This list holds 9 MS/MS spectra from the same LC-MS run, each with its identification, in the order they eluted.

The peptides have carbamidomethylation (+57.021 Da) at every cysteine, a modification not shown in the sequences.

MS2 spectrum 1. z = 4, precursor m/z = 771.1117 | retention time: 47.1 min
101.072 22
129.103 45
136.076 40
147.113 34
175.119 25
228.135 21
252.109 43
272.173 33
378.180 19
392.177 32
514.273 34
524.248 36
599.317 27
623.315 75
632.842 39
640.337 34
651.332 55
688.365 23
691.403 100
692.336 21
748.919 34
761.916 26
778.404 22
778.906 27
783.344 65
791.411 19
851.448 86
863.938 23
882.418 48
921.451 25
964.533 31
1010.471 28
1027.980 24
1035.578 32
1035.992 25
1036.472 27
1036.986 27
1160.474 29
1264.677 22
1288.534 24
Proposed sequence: ADSHLVCVQNDDGNYQTQAISIHNQPR at M+1
Confidence: very likely, 90%
Lower-ranked matches: -
Calculated monoisotopic mass: 3079.4166 Da; Bond coverage: 16 of 26; Residues whose order the peaks leave open: A1-L5, N10-D11, G13-N14, Y15-Q16, T17-Q18, S21-I22, N24-Q25
Annotated peaks:
101.072 22 imm. Q
129.103 45 ?
136.076 40 imm. Y
147.113 34 ?
175.119 25 y1
228.135 21 int VQ
252.109 43 int HN
272.173 33 y2
378.180 19 ?
392.177 32 b7++
514.273 34 y4
524.248 36 b5
599.317 27 ?
623.315 75 b6
632.842 39 y11++
640.337 34 ?
651.332 55 y5
688.365 23 y12-NH3++
691.403 100 ?
692.336 21 ?
748.919 34 ?
761.916 26 ?
778.404 22 y13++
778.906 27 y13++ isotope
783.344 65 b7
791.411 19 ?
851.448 86 y7
863.938 23 y15++
882.418 48 b8
921.451 25 y16++
964.533 31 y8
1010.471 28 b9
1027.980 24 ?
1035.578 32 y9
1035.992 25 y18++
1036.472 27 ?
1036.986 27 ?
1160.474 29 ?
1264.677 22 y11
1288.534 24 ?

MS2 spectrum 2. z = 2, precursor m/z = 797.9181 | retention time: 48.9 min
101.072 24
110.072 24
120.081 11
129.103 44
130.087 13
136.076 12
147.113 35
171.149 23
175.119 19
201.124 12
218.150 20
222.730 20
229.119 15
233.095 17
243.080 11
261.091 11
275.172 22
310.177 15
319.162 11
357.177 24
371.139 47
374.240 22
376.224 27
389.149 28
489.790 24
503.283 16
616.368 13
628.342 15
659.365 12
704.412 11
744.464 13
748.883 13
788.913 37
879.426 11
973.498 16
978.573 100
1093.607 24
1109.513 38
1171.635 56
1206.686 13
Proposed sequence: EMQLDPHKLEVGAK
Confidence: near certain, 99%
Lower-ranked matches: -
Calculated monoisotopic mass: 1593.8185 Da; Bond coverage: 11 of 13; Residues whose order the peaks leave open: E1-M2, P6-H7
Annotated peaks:
101.072 24 imm. Q
110.072 24 imm. H
120.081 11 ?
129.103 44 y1-H2O
130.087 13 y1-NH3
136.076 12 ?
147.113 35 y1
171.149 23 ?
175.119 19 ?
201.124 12 y2-NH3
218.150 20 y2
222.730 20 ?
229.119 15 int LD
233.095 17 a2
243.080 11 b2-H2O
261.091 11 b2
275.172 22 y3
310.177 15 ?
319.162 11 ?
357.177 24 int QLD
371.139 47 b3-H2O
374.240 22 y4
376.224 27 ?
389.149 28 b3
489.790 24 y9++
503.283 16 y5
616.368 13 y6
628.342 15 ?
659.365 12 y12-NH3++
704.412 11 int PHKLEV
744.464 13 y7
748.883 13 ?
788.913 37 prec-H2O++
879.426 11 ?
973.498 16 ?
978.573 100 y9
1093.607 24 y10
1109.513 38 ?
1171.635 56 ?
1206.686 13 y11

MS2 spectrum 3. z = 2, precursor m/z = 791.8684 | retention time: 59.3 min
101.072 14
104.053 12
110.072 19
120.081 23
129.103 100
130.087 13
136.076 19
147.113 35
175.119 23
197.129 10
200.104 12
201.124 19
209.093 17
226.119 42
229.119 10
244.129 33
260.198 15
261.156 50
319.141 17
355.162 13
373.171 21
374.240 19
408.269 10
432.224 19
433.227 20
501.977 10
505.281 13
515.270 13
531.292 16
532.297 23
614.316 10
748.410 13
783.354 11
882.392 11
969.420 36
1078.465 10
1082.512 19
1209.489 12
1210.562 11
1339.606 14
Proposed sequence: N[Deamidated]KEQLSDMMMINK
Confidence: near certain, 99%
Lower-ranked matches: -
Calculated monoisotopic mass: 1581.7201 Da; Bond coverage: 9 of 12; Residues whose order the peaks leave open: N1-K2, D7-M9
Annotated peaks:
101.072 14 imm. Q
104.053 12 imm. M
110.072 19 ?
120.081 23 ?
129.103 100 y1-H2O
130.087 13 y1-NH3
136.076 19 ?
147.113 35 y1
175.119 23 ?
197.129 10 ?
200.104 12 ?
201.124 19 int LS
209.093 17 ?
226.119 42 b2-H2O
229.119 10 ?
244.129 33 b2
260.198 15 ?
261.156 50 y2
319.141 17 ?
355.162 13 b3-H2O
373.171 21 b3
374.240 19 y3
408.269 10 ?
432.224 19 ?
433.227 20 ?
501.977 10 ?
505.281 13 y4
515.270 13 ?
531.292 16 ?
532.297 23 ?
614.316 10 b5
748.410 13 ?
783.354 11 prec-NH3++
882.392 11 y7
969.420 36 y8
1078.465 10 b9
1082.512 19 y9
1209.489 12 b10
1210.562 11 y10
1339.606 14 y11

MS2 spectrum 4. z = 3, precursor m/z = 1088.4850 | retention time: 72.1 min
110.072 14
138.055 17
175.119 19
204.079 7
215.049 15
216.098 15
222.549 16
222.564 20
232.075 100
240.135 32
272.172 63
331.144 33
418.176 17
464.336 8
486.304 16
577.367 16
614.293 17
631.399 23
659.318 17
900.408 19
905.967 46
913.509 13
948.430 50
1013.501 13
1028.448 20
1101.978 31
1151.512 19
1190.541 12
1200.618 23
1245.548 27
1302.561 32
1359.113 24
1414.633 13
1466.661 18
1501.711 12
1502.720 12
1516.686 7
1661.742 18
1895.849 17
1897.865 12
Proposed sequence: ACVSQLNGMVFCPHCGEDASEAQEVTIPR at M+1
Confidence: very likely, 90%
Lower-ranked matches: -
Calculated monoisotopic mass: 3261.4311 Da; Bond coverage: 17 of 28; Residues whose order the peaks leave open: A1-C2, G8-M9, P13-H14, G16-D18, A19-E21, A22-V25, T26-I27
Annotated peaks:
110.072 14 imm. H
138.055 17 ?
175.119 19 y1
204.079 7 a2
215.049 15 ?
216.098 15 int SQ
222.549 16 ?
222.564 20 ?
232.075 100 b2
240.135 32 ?
272.172 63 y2
331.144 33 b3
418.176 17 b4
464.336 8 ?
486.304 16 y4
577.367 16 ?
614.293 17 ?
631.399 23 ?
659.318 17 b6
900.408 19 ?
905.967 46 ?
913.509 13 y8
948.430 50 y17++
1013.501 13 ?
1028.448 20 y18++
1101.978 31 y19++
1151.512 19 y20++
1190.541 12 b11-NH3
1200.618 23 y11
1245.548 27 y22++
1302.561 32 y23++
1359.113 24 y24++
1414.633 13 y25-NH3++
1466.661 18 y26++
1501.711 12 y14
1502.720 12 y14 isotope
1516.686 7 ?
1661.742 18 y15
1895.849 17 y17
1897.865 12 ?

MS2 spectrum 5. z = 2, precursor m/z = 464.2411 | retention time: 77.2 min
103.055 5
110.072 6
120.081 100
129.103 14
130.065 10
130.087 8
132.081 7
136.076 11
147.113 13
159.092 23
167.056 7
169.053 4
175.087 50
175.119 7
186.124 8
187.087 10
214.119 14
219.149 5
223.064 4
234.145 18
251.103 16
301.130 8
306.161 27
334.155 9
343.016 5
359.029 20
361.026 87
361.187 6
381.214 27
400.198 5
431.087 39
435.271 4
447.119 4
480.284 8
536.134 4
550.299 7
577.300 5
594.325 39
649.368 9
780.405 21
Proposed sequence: FWNVFSK
Confidence: near certain, 99%
Lower-ranked matches: -
Calculated monoisotopic mass: 926.4650 Da; Bond coverage: 6 of 6; Residues whose order the peaks leave open: none
Annotated peaks:
103.055 5 ?
110.072 6 ?
120.081 100 imm. F
129.103 14 y1-H2O
130.065 10 ?
130.087 8 y1-NH3
132.081 7 ?
136.076 11 ?
147.113 13 y1
159.092 23 imm. W
167.056 7 ?
169.053 4 ?
175.087 50 ?
175.119 7 ?
186.124 8 int NV-CO
187.087 10 ?
214.119 14 int NV
219.149 5 ?
223.064 4 ?
234.145 18 y2
251.103 16 ?
301.130 8 int WN
306.161 27 a2
334.155 9 b2
343.016 5 ?
359.029 20 ?
361.026 87 ?
361.187 6 int NVF
381.214 27 y3
400.198 5 int WNV
431.087 39 ?
435.271 4 ?
447.119 4 ?
480.284 8 y4
536.134 4 ?
550.299 7 ?
577.300 5 y5-NH3
594.325 39 y5
649.368 9 ?
780.405 21 y6

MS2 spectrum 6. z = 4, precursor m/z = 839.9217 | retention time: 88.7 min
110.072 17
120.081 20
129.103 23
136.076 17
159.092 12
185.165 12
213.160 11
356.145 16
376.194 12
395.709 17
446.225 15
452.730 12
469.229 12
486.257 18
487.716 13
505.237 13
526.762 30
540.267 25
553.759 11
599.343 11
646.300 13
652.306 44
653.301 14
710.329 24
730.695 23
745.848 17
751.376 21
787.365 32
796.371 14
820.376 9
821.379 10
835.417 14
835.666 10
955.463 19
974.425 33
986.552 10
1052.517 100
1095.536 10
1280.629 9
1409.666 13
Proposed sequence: [Acetyl]-EGEIAIHNSDGQQATILKEDLPGFVFESNR
Confidence: very likely, 90%
Lower-ranked matches: -
Calculated monoisotopic mass: 3355.6321 Da; Bond coverage: 8 of 29; Residues whose order the peaks leave open: E1-K18, D20-L21, G23-F24, S28-R30
Annotated peaks:
110.072 17 imm. H
120.081 20 imm. F
129.103 23 ?
136.076 17 ?
159.092 12 ?
185.165 12 ?
213.160 11 ?
356.145 16 ?
376.194 12 y3
395.709 17 ?
446.225 15 ?
452.730 12 ?
469.229 12 y8-H2O++
486.257 18 int LKED
487.716 13 ?
505.237 13 y4
526.762 30 y9++
540.267 25 ?
553.759 11 ?
599.343 11 ?
646.300 13 ?
652.306 44 y5
653.301 14 ?
710.329 24 ?
730.695 23 ?
745.848 17 ?
751.376 21 y6
787.365 32 ?
796.371 14 ?
820.376 9 ?
821.379 10 ?
835.417 14 prec-H2O++++
835.666 10 prec-NH3++++
955.463 19 y8
974.425 33 ?
986.552 10 ?
1052.517 100 y9
1095.536 10 ?
1280.629 9 y11
1409.666 13 y12

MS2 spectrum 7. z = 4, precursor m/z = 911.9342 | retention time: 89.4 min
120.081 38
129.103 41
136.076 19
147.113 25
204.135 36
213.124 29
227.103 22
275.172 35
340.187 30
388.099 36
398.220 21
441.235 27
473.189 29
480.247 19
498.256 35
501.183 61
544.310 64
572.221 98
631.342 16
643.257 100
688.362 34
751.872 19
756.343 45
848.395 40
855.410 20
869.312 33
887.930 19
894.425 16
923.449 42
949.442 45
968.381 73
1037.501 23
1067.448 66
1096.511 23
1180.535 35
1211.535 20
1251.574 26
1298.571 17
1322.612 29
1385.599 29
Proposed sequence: [Acetyl]-EGITGPPADSSKPIGPDDAIDALSSDFTCGSPTAAGK
Confidence: very likely, 90%
Lower-ranked matches: -
Calculated monoisotopic mass: 3643.6836 Da; Bond coverage: 12 of 36; Residues whose order the peaks leave open: E1-L23, P32-A34
Annotated peaks:
120.081 38 imm. F
129.103 41 y1-H2O
136.076 19 ?
147.113 25 y1
204.135 36 y2
213.124 29 ?
227.103 22 ?
275.172 35 y3
340.187 30 ?
388.099 36 ?
398.220 21 ?
441.235 27 ?
473.189 29 ?
480.247 19 int PIGPD
498.256 35 ?
501.183 61 ?
544.310 64 y6
572.221 98 ?
631.342 16 y7
643.257 100 ?
688.362 34 y8
751.872 19 ?
756.343 45 ?
848.395 40 y9
855.410 20 ?
869.312 33 ?
887.930 19 ?
894.425 16 ?
923.449 42 ?
949.442 45 y10
968.381 73 ?
1037.501 23 ?
1067.448 66 ?
1096.511 23 y11
1180.535 35 ?
1211.535 20 y12
1251.574 26 ?
1298.571 17 y13
1322.612 29 ?
1385.599 29 y14

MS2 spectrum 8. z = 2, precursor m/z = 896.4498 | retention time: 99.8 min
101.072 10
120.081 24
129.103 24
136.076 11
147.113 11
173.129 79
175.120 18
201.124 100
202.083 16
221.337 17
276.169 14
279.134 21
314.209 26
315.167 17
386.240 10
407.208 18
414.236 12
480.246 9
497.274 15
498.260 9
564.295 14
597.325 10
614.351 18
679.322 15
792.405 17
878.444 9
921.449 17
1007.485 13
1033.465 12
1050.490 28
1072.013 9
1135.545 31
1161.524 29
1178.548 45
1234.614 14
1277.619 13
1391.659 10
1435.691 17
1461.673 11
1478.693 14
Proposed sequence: TVLSNVQEELDR[Deamidated]MTR
Confidence: near certain, 99%
Lower-ranked matches: -
Calculated monoisotopic mass: 1790.8833 Da; Bond coverage: 13 of 14; Residues whose order the peaks leave open: T1-V2
Annotated peaks:
101.072 10 imm. Q
120.081 24 ?
129.103 24 ?
136.076 11 ?
147.113 11 ?
173.129 79 a2
175.120 18 y1
201.124 100 b2
202.083 16 int SN
221.337 17 ?
276.169 14 y2
279.134 21 ?
314.209 26 b3
315.167 17 int LSN
386.240 10 ?
407.208 18 y3
414.236 12 int VLSN
480.246 9 ?
497.274 15 b5-H2O
498.260 9 b5-NH3
564.295 14 y4
597.325 10 b6-NH3
614.351 18 b6
679.322 15 y5
792.405 17 y6
878.444 9 ?
921.449 17 y7
1007.485 13 ?
1033.465 12 y8-NH3
1050.490 28 y8
1072.013 9 ?
1135.545 31 ?
1161.524 29 y9-NH3
1178.548 45 y9
1234.614 14 ?
1277.619 13 y10
1391.659 10 y11
1435.691 17 ?
1461.673 11 y12-NH3
1478.693 14 y12

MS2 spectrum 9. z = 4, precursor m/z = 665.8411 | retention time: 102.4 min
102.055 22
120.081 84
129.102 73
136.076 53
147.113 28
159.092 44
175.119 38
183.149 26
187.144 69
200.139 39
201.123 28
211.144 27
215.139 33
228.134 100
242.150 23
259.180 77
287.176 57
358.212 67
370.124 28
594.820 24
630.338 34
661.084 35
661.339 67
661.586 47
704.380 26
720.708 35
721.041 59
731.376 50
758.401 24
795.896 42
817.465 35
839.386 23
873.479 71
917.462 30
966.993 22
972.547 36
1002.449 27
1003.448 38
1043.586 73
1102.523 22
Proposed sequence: QEELGAVVDKEMAATSAAIEDAVRR at M+1
Confidence: very likely, 90%
Lower-ranked matches: -
Calculated monoisotopic mass: 2658.3283 Da; Bond coverage: 9 of 24; Residues whose order the peaks leave open: Q1-E3, G5-V7, D9-K10, M12-A13, T15-R24
Annotated peaks:
102.055 22 imm. E
120.081 84 ?
129.102 73 ?
136.076 53 ?
147.113 28 ?
159.092 44 ?
175.119 38 y1
183.149 26 ?
187.144 69 ?
200.139 39 ?
201.123 28 ?
211.144 27 ?
215.139 33 ?
228.134 100 int GAV
242.150 23 int LGA
259.180 77 ?
287.176 57 ?
358.212 67 ?
370.124 28 b3-NH3
594.820 24 y11++
630.338 34 y12++
661.084 35 prec-H2O++++
661.339 67 prec-NH3++++
661.586 47 prec-NH3++++ isotope
704.380 26 ?
720.708 35 y21+++
721.041 59 y21+++ isotope
731.376 50 y14++
758.401 24 y22+++
795.896 42 y15++
817.465 35 ?
839.386 23 ?
873.479 71 ?
917.462 30 y17++
966.993 22 y18++
972.547 36 ?
1002.449 27 ?
1003.448 38 ?
1043.586 73 ?
1102.523 22 ?

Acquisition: The sample is from Homo sapiens. Recorded for this sample: material: bladder tissue; method: LC-MS/MS, Q Exactive HF. For digestion, trypsin was used. Frag. method: HCD.